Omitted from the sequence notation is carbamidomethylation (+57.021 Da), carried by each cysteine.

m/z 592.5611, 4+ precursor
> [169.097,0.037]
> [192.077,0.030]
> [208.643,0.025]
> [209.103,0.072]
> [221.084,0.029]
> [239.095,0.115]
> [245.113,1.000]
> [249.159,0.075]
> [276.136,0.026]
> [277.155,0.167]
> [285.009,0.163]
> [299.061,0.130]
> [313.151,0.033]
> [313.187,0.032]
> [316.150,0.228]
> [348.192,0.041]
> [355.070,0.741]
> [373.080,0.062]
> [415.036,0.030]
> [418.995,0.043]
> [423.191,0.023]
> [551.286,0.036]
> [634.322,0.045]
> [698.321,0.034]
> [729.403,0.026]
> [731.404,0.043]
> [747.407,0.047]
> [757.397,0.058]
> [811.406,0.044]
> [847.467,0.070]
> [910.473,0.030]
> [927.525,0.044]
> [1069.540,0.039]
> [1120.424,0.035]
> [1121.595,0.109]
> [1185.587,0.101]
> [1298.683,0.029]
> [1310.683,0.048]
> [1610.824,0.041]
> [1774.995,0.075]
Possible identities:
- AHGKLYSPSQIGAFVLM[Oxidation]KM[Oxidation]KE 90%
Modifications: oxidation on M17 and oxidation on M19
Formula: C106H171N27O30S2
Calculated monoisotopic mass: 2366.2127 Da
Precursor mass error: +1.1 ppm
Matched intensity: 17%
Protein: Stress-70 protein, mitochondrial (HSPA9, P38646)
Order taken from the database: A1-H2, G3-S7, P8-Q10, I11-A13, M19-E21
Assignments: 423.191: y3, 551.286: y4, 698.321: y5, 811.406: y6, 910.473: y7, 1298.683: y11, 1610.824: y14, 209.103: b2, 757.397: b7, 1069.540: b10, 1310.683: b13, 634.322: y5-CH4SO, 747.407: y6-CH4SO, 1121.595: y10-CH4SO, 729.403: a7

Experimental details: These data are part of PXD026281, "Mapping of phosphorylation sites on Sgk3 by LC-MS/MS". Species: Homo sapiens. Affinity- and ion-exchange-purified Sgk3 was reduced, alkylated with iodoacetamide, digested with GluC in urea/ammonium bicarbonate, and desalted on C18 stagetips. Nano-LC on a C18 column with a 60 min gradient, then data-dependent HCD on a Q Exactive HF or HF-X. Conditions of this sample: strain: HEK 293T cells (expression host); material: purified recombinant Sgk3 protein; extract: GluC digest. Proteins were subjected to digestion with Glu-C. Processing: isotope clusters collapsed and converted to charge 1; other peaks left as measured.